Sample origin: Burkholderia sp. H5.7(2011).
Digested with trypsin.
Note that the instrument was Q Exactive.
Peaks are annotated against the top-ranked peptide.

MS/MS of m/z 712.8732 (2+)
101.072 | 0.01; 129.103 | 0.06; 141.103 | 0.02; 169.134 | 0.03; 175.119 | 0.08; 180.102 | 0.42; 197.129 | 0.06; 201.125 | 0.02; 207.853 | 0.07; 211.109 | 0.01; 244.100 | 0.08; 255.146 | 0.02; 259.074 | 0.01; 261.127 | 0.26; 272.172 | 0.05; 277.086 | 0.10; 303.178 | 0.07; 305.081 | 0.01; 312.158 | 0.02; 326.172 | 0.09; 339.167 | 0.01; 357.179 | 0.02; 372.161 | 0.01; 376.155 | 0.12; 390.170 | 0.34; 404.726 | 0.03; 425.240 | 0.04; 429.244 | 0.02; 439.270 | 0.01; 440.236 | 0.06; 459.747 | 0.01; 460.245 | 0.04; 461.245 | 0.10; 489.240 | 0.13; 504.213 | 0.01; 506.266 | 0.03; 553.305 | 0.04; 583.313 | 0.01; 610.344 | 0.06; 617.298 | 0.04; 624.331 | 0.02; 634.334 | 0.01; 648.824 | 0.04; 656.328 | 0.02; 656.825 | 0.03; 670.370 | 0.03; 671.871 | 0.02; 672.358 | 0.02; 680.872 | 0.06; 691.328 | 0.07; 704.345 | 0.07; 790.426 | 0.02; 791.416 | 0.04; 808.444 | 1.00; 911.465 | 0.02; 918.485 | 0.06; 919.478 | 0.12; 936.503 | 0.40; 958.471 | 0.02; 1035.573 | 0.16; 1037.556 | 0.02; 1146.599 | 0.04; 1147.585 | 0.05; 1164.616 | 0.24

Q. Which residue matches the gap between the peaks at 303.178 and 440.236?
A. Delta = 137.058; match: histidine (H) (residue mass 137.059).

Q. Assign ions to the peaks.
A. 175.119 y1 +R, 303.178 y2 +Q, 440.236 y3 +H, 610.344 y5 +GL, 808.444 y7 +PT, 404.726 y7(2+), 936.503 y8 +Q, 1035.573 y9 +V, 1164.616 y10 +E, 656.328 y11(2+) +M[Oxidation], 261.127 b2 +IM[Oxidation], 390.170 b3 +E, 489.240 b4 +V, 617.298 b5 +Q, 790.426 y7-H2O, 791.416 y7-NH3, 918.485 y8-H2O, 919.478 y8-NH3, 459.747 y8-H2O(2+), 460.245 y8-NH3(2+), 1146.599 y10-H2O, 1147.585 y10-NH3, 624.331 y11-CH4SO(2+), 197.129 b2-CH4SO, 326.172 b3-CH4SO, 372.161 b3-H2O, 425.240 b4-CH4SO, 461.245 a4, 680.872 precursor-CH4SO(2+), 259.074 M[Oxidation]E-H2O internal, 277.086 M[Oxidation]E internal, 339.167 EVQ-H2O internal, 357.179 EVQ internal, 376.155 M[Oxidation]EV internal, 504.213 M[Oxidation]EVQ internal, 634.334 PTGLHQ internal, 101.072 imm Q

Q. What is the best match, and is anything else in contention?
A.
* IM[Oxidation]EVQPTGLHQR: very strong, 99%

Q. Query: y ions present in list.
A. y1, y2, y3, y5, y7, y8, y9, y10 and y11.

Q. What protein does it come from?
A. Fructose-1,6-bisphosphatase class 1 (fbp, A0A8I1AG11, Burkholderia cepacia), residues 304 to 315 (other genes whose proteins hold it: 2).